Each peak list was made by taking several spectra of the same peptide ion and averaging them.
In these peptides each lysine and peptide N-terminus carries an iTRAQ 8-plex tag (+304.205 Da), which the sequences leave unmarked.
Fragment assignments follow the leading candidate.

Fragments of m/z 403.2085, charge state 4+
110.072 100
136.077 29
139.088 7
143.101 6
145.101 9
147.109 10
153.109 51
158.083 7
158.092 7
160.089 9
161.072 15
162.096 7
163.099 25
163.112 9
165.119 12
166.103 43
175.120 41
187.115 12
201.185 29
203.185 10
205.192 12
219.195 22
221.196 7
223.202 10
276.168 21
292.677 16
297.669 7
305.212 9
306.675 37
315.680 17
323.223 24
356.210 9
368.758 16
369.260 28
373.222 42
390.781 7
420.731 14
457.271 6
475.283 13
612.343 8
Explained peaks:
* 175.120 = y1 +R
* 276.168 = y2 +T
* 373.222 = y3 +P
* 187.115 = y3^2
* 315.680 = b3^2 +TSH
* 158.092 = y1-17
* 475.283 = b2-18
* 612.343 = b3-18
* 306.675 = b3-18^2
* 356.210 = b4-18^2
* 420.731 = b5-18^2
* 110.072 = imm(H)
* 136.077 = imm(Y)
* 305.212 = whole tag
Shortlist:
1. TSHVEYDTPTR, probability 90%
Molecular formula: C62[13C]7H108N19[15N]O24
Intensity explained: 47%
Bonds covered: 4 of 10

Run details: Sample source (organism): Escherichia coli. The fragments were produced by HCD.